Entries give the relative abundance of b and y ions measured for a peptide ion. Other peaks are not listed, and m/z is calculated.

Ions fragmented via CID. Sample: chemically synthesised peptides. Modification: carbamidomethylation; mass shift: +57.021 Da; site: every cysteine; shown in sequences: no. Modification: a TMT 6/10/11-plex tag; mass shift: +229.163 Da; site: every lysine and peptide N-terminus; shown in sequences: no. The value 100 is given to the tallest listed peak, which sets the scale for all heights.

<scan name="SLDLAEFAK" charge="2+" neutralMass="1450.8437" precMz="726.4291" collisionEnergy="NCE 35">
<mz_array>545.313 907.545 594.381 858.477 658.397 794.461 447.313 376.276 1022.572 1076.583 1005.545 317.202 430.286 1135.656 729.434</mz_array>
<intensity_array>100 73 35 27 26 24 18 17 14 14 12 8 8 6 4</intensity_array>
<ion>"b3" "y6" "y3" "b6" "b4" "y5" "y2" "y1" "y7" "b8" "b7" "b1" "b2" "y8" "b5"</ion>
</scan>

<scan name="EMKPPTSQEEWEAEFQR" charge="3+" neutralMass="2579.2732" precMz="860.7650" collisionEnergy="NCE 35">
<mz_array>965.448 1066.025 650.326 743.902 1203.588 847.511 450.246 1001.503 424.259 901.463 1733.777 1094.490 1111.541 571.836 779.368 679.381 359.213 1223.533 615.352 1139.559 490.253 1438.623 867.392 579.289 472.786 818.866 1046.021 1351.591 1636.724 1539.671 303.178 612.270 676.299 719.815 770.339 944.564 1142.664 1229.696 1357.755 1615.840</mz_array>
<intensity_array>100 92 60 55 47 42 40 40 39 39 39 34 32 31 27 24 21 19 18 16 15 15 13 11 10 10 10 10 8 5 3 3 3 3 3 3 3 3 2 2</intensity_array>
<ion>"y7" "b14++" "y5" "b9++" "b16++" "b3" "y3" "b13++" "b3++" "b11++" "y14" "y8" "y16++" "b6++" "y6" "b8++" "b1" "y9" "b7++" "b15++" "b2" "y11" "y14++" "y4" "b4++" "y13++" "y15++" "y10" "y13" "y12" "y2" "y9++" "y10++" "y11++" "y12++" "b4" "b6" "b7" "b8" "b10"</ion>
</scan>

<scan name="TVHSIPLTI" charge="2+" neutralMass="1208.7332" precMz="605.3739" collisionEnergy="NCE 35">
<mz_array>767.461 443.286 539.827 489.303 384.234 654.377 233.150 567.345 432.761 327.692 556.370 977.598 430.286</mz_array>
<intensity_array>100 60 17 14 7 6 5 5 4 3 2 2 1</intensity_array>
<ion>"b5" "y4" "b8++" "b7++" "b5++" "b4" "y2" "b3" "b6++" "b4++" "y5" "b7" "b2"</ion>
</scan>

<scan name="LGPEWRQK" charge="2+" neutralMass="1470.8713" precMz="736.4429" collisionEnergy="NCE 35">
<mz_array>846.515 626.371 1129.632 343.254 1072.610 376.276 400.276 423.761 565.319 504.334 968.552 548.809 1096.610 536.809 660.435 484.779 812.450 497.328 975.557 488.282</mz_array>
<intensity_array>100 97 59 27 27 26 21 21 19 15 15 13 13 8 8 7 5 3 3 1</intensity_array>
<ion>"y4" "b4" "y7" "b1" "y6" "y1" "b2" "y4++" "y7++" "y2" "b6" "b7++" "b7" "y6++" "y3" "b6++" "b5" "b3" "y5" "y5++"</ion>
</scan>

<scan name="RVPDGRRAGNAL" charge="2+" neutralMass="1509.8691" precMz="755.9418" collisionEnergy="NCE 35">
<mz_array>697.419 814.464 690.395 601.342 386.271 597.854 485.340 654.876 533.825 569.344 910.542</mz_array>
<intensity_array>100 97 47 19 11 11 8 8 3 3 3</intensity_array>
<ion>"b4" "y8" "b11++" "y6" "b1" "b9++" "b2" "b10++" "b7++" "b8++" "b6"</ion>
</scan>

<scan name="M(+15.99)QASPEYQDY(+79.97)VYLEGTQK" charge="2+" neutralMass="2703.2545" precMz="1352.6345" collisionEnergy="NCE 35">
<mz_array>662.403 1295.578 1409.692 1067.593 663.333 791.446 904.530 1815.840 889.429 1524.719 1637.676 1166.662 1944.883 1180.551 576.301 1052.492 1913.823 504.334 1800.739 505.264 1538.607 605.382 826.892 760.386 376.276 972.945 1064.988 377.206 705.349 762.863 908.424 1652.777</mz_array>
<intensity_array>100 99 89 83 81 54 50 48 36 31 29 26 26 23 22 21 19 17 17 13 12 11 10 6 4 4 4 2 1 1 1 1</intensity_array>
<ion>"y4" "b9" "y9" "y7" "b4" "y5" "y6" "y12" "b6" "y10" "b11" "y8" "y13" "b8" "b3" "b7" "b13" "y2" "b12" "b2" "b10" "y3" "y11++" "b5" "y1" "y13++" "y15++" "b1" "y9++" "y10++" "y12++" "y11"</ion>
</scan>

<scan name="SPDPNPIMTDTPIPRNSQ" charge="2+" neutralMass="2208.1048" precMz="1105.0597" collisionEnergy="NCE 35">
<mz_array>529.282 912.490 1680.837 1297.630 601.305 946.962 1032.025 811.442 740.378 1469.742 1081.555 1259.605 950.514 1128.564 1608.814 1027.517 1892.917 840.922 931.488 1398.677 317.202 837.430 1182.603 714.389</mz_array>
<intensity_array>100 88 78 48 12 10 10 9 8 8 7 7 6 6 6 4 4 3 3 3 2 2 2 1</intensity_array>
<ion>"b3" "y8" "y15" "b10" "y5" "y17++" "b17++" "y7" "b5" "y13" "b8" "y11" "b7" "y10" "b13" "y9" "y17" "y15++" "b15++" "b11" "b1" "b6" "b9" "y6"</ion>
</scan>

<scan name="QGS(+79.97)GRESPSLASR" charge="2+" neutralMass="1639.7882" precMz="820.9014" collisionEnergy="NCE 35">
<mz_array>630.357 717.389 1059.554 924.414 795.371 1379.652 733.846 846.432 358.229 333.188 1283.574 262.151 1011.446 446.272 613.780 690.330 415.250 1226.552 462.711 639.270 1466.684 533.304 530.281 1308.615 359.198 554.753 598.269 642.291 654.811 1108.499 506.227 1002.533 582.249</mz_array>
<intensity_array>100 78 54 39 26 22 19 16 14 13 13 12 12 11 10 10 8 8 7 7 7 6 5 5 4 3 3 3 3 3 2 2 1</intensity_array>
<ion>"y6" "y7" "y10" "b6" "b5" "b11" "b12++" "y8" "b1" "y3" "y12" "y2" "b7" "y4" "y11++" "b11++" "b2" "y11" "b6++" "b4" "b12" "y5" "y10++" "b10" "y7++" "b8++" "b9++" "y12++" "b10++" "b8" "b7++" "y9" "b3"</ion>
</scan>

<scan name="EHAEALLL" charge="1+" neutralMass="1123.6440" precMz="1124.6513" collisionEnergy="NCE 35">
<mz_array>880.473 993.557 767.389 696.351 567.309 496.272 766.446 359.213</mz_array>
<intensity_array>100 96 58 33 13 9 5 3</intensity_array>
<ion>"b6" "b7" "b5" "b4" "b3" "b2" "y7" "b1"</ion>
</scan>

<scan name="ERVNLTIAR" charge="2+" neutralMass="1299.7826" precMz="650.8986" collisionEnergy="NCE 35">
<mz_array>1126.678 471.796 563.843 573.372 786.483 528.324 942.557 359.240 1055.641 515.314 687.415 230.648 728.425 614.382 460.288 841.509 246.156 421.258 364.716 344.211 471.782</mz_array>
<intensity_array>100 99 85 61 44 41 23 22 18 15 13 11 9 8 7 7 3 3 2 1 1</intensity_array>
<ion>"b8" "y8++" "b8++" "y5" "y7" "b7++" "b6" "y3" "b7" "b2" "y6" "y4++" "b4" "b3" "y4" "b5" "y2" "b5++" "b4++" "y6++" "b6++"</ion>
</scan>

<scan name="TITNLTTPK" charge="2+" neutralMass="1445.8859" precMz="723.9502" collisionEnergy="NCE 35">
<mz_array>473.328 675.424 974.572 772.477 659.393 1003.599 873.524 902.551 574.376 444.302 376.276 331.218 545.350 788.508 1116.683 1071.625 502.303</mz_array>
<intensity_array>100 38 38 35 28 28 27 23 21 20 19 18 16 16 13 3 1</intensity_array>
<ion>"y2" "y4" "b7" "b5" "b4" "y7" "b6" "y6" "y3" "b2" "y1" "b1" "b3" "y5" "y8" "b8" "y7++"</ion>
</scan>

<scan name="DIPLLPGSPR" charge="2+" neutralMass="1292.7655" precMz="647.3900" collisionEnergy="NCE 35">
<mz_array>836.499 345.197 781.502 458.281 949.583 513.278 668.418 626.362 1022.608 272.172 555.334 739.446 935.576 1119.661</mz_array>
<intensity_array>100 56 43 38 30 23 20 6 5 3 3 3 2 1</intensity_array>
<ion>"y8" "b1" "b5" "b2" "y9" "y5" "b4" "y6" "b8" "y2" "b3" "y7" "b7" "b9"</ion>
</scan>